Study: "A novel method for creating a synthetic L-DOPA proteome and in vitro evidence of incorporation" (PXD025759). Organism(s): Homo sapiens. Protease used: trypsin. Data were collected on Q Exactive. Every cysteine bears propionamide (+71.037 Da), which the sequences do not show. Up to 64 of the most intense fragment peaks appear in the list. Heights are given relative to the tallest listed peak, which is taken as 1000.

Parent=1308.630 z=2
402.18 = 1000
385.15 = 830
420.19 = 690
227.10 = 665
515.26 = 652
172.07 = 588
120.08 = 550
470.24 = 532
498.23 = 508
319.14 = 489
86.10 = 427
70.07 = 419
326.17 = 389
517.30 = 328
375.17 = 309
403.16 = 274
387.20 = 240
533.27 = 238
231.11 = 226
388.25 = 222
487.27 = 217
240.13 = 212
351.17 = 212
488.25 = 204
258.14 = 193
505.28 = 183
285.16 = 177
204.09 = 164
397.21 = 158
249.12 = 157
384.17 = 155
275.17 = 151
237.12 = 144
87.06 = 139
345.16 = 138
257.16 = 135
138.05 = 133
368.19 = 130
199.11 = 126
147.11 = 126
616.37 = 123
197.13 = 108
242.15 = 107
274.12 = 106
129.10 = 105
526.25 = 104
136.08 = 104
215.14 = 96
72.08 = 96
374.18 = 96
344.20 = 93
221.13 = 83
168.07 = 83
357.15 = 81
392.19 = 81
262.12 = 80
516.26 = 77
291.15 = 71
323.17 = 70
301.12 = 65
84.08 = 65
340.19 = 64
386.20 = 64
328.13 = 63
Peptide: GNFTLPEVAECFDEITYVELQK 0.90
Modified residues: only the fixed ones | Calculated mass: 2615.2465 Da | Cleavages seen: 9 of 21 | Species: Homo sapiens | Order not shown by the fragments: G1-N2, P6-Y17
Matched peaks:
70.07: P immonium
72.08: V immonium
84.08: K-17 immonium
86.10: L/I immonium
87.06: N immonium
120.08: F immonium
129.10: y1-18
136.08: Y immonium
147.11: y1
172.07: b2
197.13: int. TL-18
199.11: int. PE-28
215.14: int. TL
221.13: int. FT-28
227.10: int. PE
231.11: int. FT-18
242.15: int. LQ
249.12: int. FT
257.16: y2-18
258.14: y2-17
262.12: int. NF
275.17: y2
291.15: a3
319.14: b3
326.17: int. PEV
340.19: int. LPE
388.25: y3
392.19: a4
397.21: int. PEVA
402.18: b4-18
403.16: b4-17
420.19: b4
505.28: a5
515.26: b5-18
517.30: y4
526.25: int. PEVAE
533.27: b5
616.37: y5